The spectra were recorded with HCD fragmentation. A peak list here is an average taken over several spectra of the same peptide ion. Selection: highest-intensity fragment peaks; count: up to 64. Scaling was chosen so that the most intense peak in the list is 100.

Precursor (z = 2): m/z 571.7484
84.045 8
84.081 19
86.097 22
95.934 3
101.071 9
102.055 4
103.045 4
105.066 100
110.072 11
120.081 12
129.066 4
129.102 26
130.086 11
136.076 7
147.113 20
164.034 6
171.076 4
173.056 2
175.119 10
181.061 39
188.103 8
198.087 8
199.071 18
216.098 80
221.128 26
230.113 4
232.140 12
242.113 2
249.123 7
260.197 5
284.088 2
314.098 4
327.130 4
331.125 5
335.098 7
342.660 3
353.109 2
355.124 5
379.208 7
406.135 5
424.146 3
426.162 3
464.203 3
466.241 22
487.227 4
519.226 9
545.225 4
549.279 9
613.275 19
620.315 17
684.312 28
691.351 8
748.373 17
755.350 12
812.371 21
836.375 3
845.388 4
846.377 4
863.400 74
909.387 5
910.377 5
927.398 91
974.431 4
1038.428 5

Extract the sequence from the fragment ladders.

Precursor neutral mass is 1141.482 Da (m/z 571.7484, charge state 2+).

From the C-terminus, the y series, with water plus one proton (19.018) as its origin:
y1 175.119: +156.101 = R
y2 232.140: +57.021 = G
y3 379.208: +147.068 = F
y4 466.241: +87.033 = S
y5 613.275: +147.034 = M(+15.99)
y6 684.312: +71.037 = A
y7 755.350: +71.038 = A
y8 812.371: +57.021 = G
y9 927.398: +115.027 = a mass that would fit D
Whole peptide (MH+) minus the last y ion: 215.09 = possibly N + T, or Q + S (order not shown)

From a start of one proton (1.007), the b ions read from the N-terminal end:
b2 216.098: +215.091 = possibly N + T, or Q + S (order not shown)
b3 331.125: +115.027 = a mass that would fit D

Sequence with mass gaps: <215.091><115.027>GAAM(+15.99)SFGR.

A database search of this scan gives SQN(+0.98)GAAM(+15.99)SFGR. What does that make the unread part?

The gap of 215.091 is SQ, calculated 215.091.
The gap of 115.027 is N(+0.98), calculated 115.027.
The peptide's calculated mass is 1141.482 Da.

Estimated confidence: 99%
Labelled peaks: y1 (175.119), y2 (232.140), y3 (379.208), y4 (466.241), y5 (613.275), y6 (684.312), y6++ (342.660), y7 (755.350), y8 (812.371), y9 (927.398), y9++ (464.203), b2 (216.098), b3 (331.125), y5-CH4SO (549.279), y6-CH4SO (620.315), y7-CH4SO (691.351), y8-CH4SO (748.373), y9-CH4SO (863.400), y9-H2O (909.387), y9-NH3 (910.377), y10-NH3 (1038.428), y10-H2O++ (519.226), b2-H2O (198.087), b2-NH3 (199.071), b3-NH3 (314.098), a2 (188.103), internal GA (129.066), internal N(+0.98)G (173.056), imm(Q-NH3) (84.045), imm(Q) (101.071), imm(F) (120.081)